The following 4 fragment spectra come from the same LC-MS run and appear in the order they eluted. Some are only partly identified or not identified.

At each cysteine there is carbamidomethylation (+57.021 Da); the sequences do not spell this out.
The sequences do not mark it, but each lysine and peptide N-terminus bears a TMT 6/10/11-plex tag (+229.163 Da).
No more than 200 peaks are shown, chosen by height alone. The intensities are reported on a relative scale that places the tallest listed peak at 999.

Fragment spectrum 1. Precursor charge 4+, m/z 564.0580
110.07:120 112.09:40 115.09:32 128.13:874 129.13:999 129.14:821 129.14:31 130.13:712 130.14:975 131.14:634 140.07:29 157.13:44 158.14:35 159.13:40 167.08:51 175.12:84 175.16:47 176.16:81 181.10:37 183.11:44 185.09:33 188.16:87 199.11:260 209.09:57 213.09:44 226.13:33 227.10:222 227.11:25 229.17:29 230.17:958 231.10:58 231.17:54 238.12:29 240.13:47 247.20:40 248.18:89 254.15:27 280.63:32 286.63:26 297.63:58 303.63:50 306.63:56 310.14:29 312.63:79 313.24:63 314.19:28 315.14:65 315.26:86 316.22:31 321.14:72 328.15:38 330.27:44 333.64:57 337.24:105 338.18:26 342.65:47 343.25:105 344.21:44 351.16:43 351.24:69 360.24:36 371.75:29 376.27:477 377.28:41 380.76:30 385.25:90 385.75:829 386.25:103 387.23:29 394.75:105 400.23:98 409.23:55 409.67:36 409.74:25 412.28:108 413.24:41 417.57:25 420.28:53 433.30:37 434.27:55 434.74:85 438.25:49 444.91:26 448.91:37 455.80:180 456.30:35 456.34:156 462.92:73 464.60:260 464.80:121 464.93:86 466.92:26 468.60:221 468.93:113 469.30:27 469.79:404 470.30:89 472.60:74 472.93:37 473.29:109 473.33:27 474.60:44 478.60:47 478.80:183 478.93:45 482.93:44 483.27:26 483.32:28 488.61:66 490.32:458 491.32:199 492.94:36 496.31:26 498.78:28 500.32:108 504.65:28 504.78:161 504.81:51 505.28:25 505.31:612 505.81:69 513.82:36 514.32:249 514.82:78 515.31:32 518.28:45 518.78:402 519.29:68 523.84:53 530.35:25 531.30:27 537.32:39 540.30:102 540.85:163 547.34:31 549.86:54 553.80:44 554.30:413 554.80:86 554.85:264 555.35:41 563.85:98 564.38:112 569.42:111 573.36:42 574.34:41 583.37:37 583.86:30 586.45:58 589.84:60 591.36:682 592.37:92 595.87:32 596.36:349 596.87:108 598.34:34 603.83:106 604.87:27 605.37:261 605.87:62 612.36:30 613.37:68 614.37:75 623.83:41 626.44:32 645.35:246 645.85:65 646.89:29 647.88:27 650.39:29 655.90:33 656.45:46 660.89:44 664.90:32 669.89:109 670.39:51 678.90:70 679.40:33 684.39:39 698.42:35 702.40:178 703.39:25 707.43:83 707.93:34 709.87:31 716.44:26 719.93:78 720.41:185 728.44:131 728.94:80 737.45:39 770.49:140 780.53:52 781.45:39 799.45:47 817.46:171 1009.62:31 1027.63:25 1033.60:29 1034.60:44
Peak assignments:
  376.27 y1
  490.32 y2
  591.36 y3
  720.41 y4
  817.46 y5
  409.23 y5^2
  344.21 b1
  351.24 b2^2
  434.74 b3^2
  518.78 b5^2
  554.30 b6^2
  603.83 b7^2
  473.29 y2-NH3
  573.36 y3-H2O
  574.34 y3-NH3
  702.40 y4-H2O
  799.45 y5-H2O
  400.23 y5-H2O^2
  770.49 b3-H3PO4
  385.75 b3-H3PO4^2
  434.27 b4-H3PO4^2
  469.79 b5-H3PO4^2
  1009.62 b6-H3PO4
  505.31 b6-H3PO4^2
  554.85 b7-H3PO4^2
  605.37 b8-H3PO4^2
  645.35 b8-H2O^2
  669.89 b9-H3PO4^2
  709.87 b9-H2O^2
  316.22 a1
  199.11 int(EP-CO)
  209.09 int(EP-H2O)
  213.09 int(TE-H2O)
  227.10 int(EP)
  231.10 int(TE)
  240.13 int(PAA)
  310.14 int(TEP-H2O)
  328.15 int(TEP)
  230.17 whole tag
  128.13 reporter ion
  129.13 reporter ion
  129.14 reporter ion
  129.14 reporter ion
  130.13 reporter ion
  130.14 reporter ion
  131.14 reporter ion
  231.17 whole tag iso1
  377.28 y1 iso1
  386.25 b3-H3PO4^2 iso1
  470.30 b5-H3PO4^2 iso1
  505.81 b6-H3PO4^2 iso1
  519.29 b5^2 iso1
  554.80 b6^2 iso1
  555.35 b7-H3PO4^2 iso1
  592.37 y3 iso1
  605.87 b8-H3PO4^2 iso1
  645.85 b8-H2O^2 iso1
  670.39 b9-H3PO4^2 iso1
Potential peptides:
1. NKS[+79.9663]PAAVTEPETNK - confident, 99%
Monoisotopic mass: 2252.2022 Da | Error: +0.3 ppm

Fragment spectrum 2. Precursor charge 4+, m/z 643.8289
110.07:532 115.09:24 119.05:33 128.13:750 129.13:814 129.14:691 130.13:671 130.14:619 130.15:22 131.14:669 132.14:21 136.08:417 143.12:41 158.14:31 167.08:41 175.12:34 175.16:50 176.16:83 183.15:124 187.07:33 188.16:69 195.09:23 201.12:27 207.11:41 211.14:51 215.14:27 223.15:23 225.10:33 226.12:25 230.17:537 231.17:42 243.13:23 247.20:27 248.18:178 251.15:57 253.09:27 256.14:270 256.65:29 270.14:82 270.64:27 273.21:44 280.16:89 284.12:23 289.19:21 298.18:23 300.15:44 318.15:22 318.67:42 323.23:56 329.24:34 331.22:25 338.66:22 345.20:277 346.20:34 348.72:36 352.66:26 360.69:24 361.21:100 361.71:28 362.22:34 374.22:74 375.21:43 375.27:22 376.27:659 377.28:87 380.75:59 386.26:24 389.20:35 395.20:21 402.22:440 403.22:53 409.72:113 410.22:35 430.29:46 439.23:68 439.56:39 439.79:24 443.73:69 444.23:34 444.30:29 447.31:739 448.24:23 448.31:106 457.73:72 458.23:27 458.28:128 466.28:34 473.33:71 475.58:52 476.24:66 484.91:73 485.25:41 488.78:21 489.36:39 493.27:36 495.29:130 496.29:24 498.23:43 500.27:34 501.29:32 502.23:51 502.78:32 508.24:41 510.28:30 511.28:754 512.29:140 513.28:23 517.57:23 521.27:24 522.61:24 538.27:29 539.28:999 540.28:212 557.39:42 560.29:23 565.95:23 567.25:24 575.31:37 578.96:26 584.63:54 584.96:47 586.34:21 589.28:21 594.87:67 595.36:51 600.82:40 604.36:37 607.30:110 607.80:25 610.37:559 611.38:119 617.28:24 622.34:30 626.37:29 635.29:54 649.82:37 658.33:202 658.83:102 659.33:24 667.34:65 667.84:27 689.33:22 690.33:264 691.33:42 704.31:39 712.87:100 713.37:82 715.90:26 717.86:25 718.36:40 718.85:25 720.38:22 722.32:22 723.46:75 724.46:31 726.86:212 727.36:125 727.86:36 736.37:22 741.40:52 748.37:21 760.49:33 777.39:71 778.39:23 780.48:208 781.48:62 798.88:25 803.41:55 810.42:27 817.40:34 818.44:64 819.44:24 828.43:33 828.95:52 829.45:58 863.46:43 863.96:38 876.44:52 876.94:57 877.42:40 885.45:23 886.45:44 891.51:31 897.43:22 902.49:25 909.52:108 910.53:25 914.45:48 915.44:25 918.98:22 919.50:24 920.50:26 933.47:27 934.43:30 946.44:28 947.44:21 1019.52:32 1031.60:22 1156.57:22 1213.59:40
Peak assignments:
  376.27 y1
  447.31 y2
  610.37 y3
  723.46 y4
  780.48 y5
  909.52 y6
  715.90 y10^2
  828.95 y12^2
  345.20 b1
  402.22 b2
  539.28 b3
  270.14 b3^2
  318.67 b4^2
  375.21 b5^2
  517.57 b11^3
  617.28 b14^3
  430.29 y2-NH3
  891.51 y6-H2O
  863.46 y13-H3PO4^2
  521.27 b3-H2O
  818.44 b6-H3PO4
  409.72 b6-H3PO4^2
  498.23 b7-H2O^2
  600.82 b9-H3PO4^2
  658.33 b10-H3PO4^2
  726.86 b11-H3PO4^2
  876.44 b14-H3PO4^2
  374.22 a2
  511.28 a3
  183.15 int(PL-CO)
  187.07 int(EG)
  195.09 int(GH)
  211.14 int(PL)
  215.14 int(LE-CO)
  223.15 int(HL-CO)
  225.10 int(DH-CO)
  243.13 int(LE)
  251.15 int(HL)
  253.09 int(DH)
  300.15 int(LEG)
  635.29 int(PERDH)
  748.37 int(PERDHL)
  110.07 H immonium
  136.08 Y immonium
  230.17 whole tag
  128.13 reporter ion
  129.13 reporter ion
  129.14 reporter ion
  130.13 reporter ion
  130.14 reporter ion
  130.15 reporter ion
  131.14 reporter ion
  132.14 reporter ion iso1
  231.17 whole tag iso1
  270.64 b3^2 iso1
  346.20 b1 iso1
  377.28 y1 iso1
  403.22 b2 iso1
  410.22 b6-H3PO4^2 iso1
  448.31 y2 iso1
  512.29 a3 iso1
  540.28 b3 iso1
  611.38 y3 iso1
  658.83 b10-H3PO4^2 iso1
  659.33 b10-H3PO4^2 iso2
  724.46 y4 iso1
  727.36 b11-H3PO4^2 iso1
  727.86 b11-H3PO4^2 iso2
  781.48 y5 iso1
  819.44 b6-H3PO4 iso1
  829.45 y12^2 iso1
  863.96 y13-H3PO4^2 iso1
  876.94 b14-H3PO4^2 iso1
  910.53 y6 iso1
Potential peptides:
1. DGHPLS[+79.9663]PERDHLEGLYAK - confident, 99%
Monoisotopic mass: 2571.2888 Da | Error: -0.9 ppm

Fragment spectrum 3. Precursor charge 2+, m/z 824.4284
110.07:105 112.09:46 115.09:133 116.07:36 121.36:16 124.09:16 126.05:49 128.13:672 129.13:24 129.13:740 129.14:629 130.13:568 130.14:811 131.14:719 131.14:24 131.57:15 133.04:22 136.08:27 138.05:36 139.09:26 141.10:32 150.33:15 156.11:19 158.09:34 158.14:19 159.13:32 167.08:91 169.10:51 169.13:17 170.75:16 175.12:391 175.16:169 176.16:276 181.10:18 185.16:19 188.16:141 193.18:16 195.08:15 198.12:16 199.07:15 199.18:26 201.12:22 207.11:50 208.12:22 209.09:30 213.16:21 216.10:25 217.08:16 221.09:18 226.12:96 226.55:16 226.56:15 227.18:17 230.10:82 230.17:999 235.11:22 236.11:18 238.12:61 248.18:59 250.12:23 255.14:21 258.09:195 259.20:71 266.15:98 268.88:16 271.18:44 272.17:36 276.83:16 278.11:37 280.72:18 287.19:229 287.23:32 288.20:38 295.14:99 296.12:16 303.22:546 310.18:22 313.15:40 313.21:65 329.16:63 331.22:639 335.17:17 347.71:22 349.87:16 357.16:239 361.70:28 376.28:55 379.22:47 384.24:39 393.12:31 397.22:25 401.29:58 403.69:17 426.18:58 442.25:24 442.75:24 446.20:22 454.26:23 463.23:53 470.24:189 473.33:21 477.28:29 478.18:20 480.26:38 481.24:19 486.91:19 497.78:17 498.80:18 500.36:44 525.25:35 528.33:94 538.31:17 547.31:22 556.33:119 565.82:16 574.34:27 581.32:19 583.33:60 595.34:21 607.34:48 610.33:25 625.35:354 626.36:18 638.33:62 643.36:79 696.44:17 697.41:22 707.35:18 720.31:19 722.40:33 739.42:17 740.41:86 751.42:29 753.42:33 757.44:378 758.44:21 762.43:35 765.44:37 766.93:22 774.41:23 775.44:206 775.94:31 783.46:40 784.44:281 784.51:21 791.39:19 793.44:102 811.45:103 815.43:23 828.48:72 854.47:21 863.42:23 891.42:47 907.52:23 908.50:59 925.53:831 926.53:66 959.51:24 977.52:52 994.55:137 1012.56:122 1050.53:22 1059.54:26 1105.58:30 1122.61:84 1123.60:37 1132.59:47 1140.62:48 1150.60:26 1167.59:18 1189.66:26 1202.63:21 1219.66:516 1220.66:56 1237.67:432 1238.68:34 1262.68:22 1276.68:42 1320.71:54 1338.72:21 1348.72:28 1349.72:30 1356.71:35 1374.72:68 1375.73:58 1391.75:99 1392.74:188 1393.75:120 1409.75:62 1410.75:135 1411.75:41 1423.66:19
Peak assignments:
  175.12 y1
  288.20 y2
  401.29 y3
  500.36 y4
  757.44 y6
  379.22 y6^2
  828.48 y7
  925.53 y8
  331.22 b1
  556.33 b3
  891.42 b6
  158.09 y1-NH3
  271.18 y2-NH3
  643.36 y5-NH3
  740.41 y6-NH3
  811.45 y7-NH3
  908.50 y8-NH3
  994.55 y9-H3PO4
  497.78 y9-H3PO4^2
  1122.61 y10-H3PO4
  1219.66 y11-H3PO4
  610.33 y11-H3PO4^2
  538.31 b3-H2O
  625.35 b4-H3PO4
  722.40 b5-H3PO4
  793.44 b6-H3PO4
  1050.53 b8-H3PO4
  1262.68 b10-H3PO4
  303.22 a1
  528.33 a3
  863.42 a6
  775.44 precursor-H3PO4^2
  141.10 int(PA-CO)
  169.10 int(PA)
  185.16 int(VL-CO)
  198.12 int(PQ-CO)
  199.18 int(LL-CO)
  213.16 int(VL)
  226.12 int(PQ)
  227.18 int(LL)
  230.10 int(PC-CO)
  258.09 int(PC)
  266.15 int(PAP)
  357.16 int(PCV)
  393.12 int(PQS[+79.9663])
  426.18 int(PAPC)
  470.24 int(PCVL)
  525.25 int(PAPCV)
  583.33 int(PCVLL)
  638.33 int(PAPCVL)
  112.09 R-NH3 immonium
  133.04 C(cam) immonium
  230.17 whole tag
  128.13 reporter ion
  129.13 reporter ion
  129.13 reporter ion
  129.14 reporter ion
  130.13 reporter ion
  130.14 reporter ion
  131.14 reporter ion
  131.14 reporter ion
  626.36 b4-H3PO4 iso1
  758.44 y6 iso1
  775.94 precursor-H3PO4^2 iso1
  926.53 y8 iso1
  1123.60 y10-H3PO4 iso1
  1220.66 y11-H3PO4 iso1
Potential peptides:
1. TPQS[+79.9663]PAPCVLLR - confident, 98%
Monoisotopic mass: 1646.8418 Da | Error: +0.3 ppm

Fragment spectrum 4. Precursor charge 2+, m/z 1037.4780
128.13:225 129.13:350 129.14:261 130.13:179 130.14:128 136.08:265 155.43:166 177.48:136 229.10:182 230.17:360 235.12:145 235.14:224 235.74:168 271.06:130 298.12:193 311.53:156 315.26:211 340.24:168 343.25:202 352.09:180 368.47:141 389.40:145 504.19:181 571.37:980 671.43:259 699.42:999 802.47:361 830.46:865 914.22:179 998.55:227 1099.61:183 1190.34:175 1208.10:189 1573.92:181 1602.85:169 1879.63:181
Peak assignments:
  343.25 b1
  571.37 b3
  699.42 b4
  830.46 b5
  998.55 b7
  315.26 a1
  671.43 a4
  802.47 a5
  229.10 int(MP)
  352.09 int(PSS[+79.9663])
  136.08 Y immonium
  230.17 whole tag
  128.13 reporter ion
  129.13 reporter ion
  129.14 reporter ion
  130.13 reporter ion
  130.14 reporter ion
Potential peptides:
1. ILDQMPATPSS[+79.9663]PMYVD - leaning, 80%
2. ILDQMPATPS[+79.9663]SPMYVD - doubtful, 10%

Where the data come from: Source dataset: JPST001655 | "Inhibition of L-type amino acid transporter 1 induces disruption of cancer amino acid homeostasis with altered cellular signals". The biological source of the sample is Homo sapiens. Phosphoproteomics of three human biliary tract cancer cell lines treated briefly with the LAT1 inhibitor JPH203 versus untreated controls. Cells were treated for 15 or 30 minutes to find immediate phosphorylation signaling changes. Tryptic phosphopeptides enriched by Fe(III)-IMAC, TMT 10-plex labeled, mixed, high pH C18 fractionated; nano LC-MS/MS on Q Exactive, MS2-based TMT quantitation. Protease used: trypsin. The experiment used Q Exactive as its mass spectrometer.